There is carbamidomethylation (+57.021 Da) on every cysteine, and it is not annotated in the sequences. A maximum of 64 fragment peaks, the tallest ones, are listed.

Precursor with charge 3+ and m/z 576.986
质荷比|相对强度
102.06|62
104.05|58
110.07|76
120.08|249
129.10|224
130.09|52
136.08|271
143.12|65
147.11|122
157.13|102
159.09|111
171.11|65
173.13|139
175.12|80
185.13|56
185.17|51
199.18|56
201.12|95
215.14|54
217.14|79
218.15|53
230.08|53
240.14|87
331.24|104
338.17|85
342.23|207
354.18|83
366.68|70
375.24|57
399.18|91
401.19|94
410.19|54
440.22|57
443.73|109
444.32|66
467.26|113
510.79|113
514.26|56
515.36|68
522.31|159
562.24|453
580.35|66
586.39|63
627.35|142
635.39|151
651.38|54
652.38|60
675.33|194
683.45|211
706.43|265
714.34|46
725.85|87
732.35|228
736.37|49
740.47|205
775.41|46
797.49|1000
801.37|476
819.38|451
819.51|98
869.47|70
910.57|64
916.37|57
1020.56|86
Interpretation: HGGFYLGSIGGPAAILAK (firm)
Modified residues: none
Elemental formula: C81H125N21O21
Theoretical neutral mass: 1727.9359 Da
Share of listed intensity explained: 68%
Bonds covered: 14 of 17
Order not shown by the fragments: H1-F4
Fragment ions:
797.49 y9
801.37 b8-H2O
562.24 b5
819.38 b8
136.08 imm. Y
120.08 imm. F
732.35 b7
129.10 y1-H2O
683.45 y7
342.23 y7 2+
740.47 y8
675.33 b6
147.11 y1
331.24 y3
157.13 int AI-CO
201.12 y2-NH3
401.19 b8-H2O 2+
399.18 b4
240.14 int PAA
338.17 b6 2+
110.07 imm. H
366.68 b7 2+
515.36 y5
444.32 y4
171.11 int LG
143.12 int LG-CO
910.57 y10
586.39 y6
185.13 int AI
410.19 b8 2+
218.15 y2
130.09 y1-NH3
714.34 b7-H2O
Another precursor seems to contribute: LRDEIIEMGIIPPIKDWHK [z=4] - b4 514.26, b5 627.35, b7 869.47, y8 1020.56

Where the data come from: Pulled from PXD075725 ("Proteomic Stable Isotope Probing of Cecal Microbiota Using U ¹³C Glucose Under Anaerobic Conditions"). Conditions of this sample: organism: mouse cecal microbiota; treatment: 100% U-13C glucose labelling; medium: deoxygenated M9 medium with 0.3 g/L sodium thioglycolate; setting: anaerobic incubation. The digestion used trypsin. Precursors were fragmented using HCD; instrument: Orbitrap Fusion Lumos.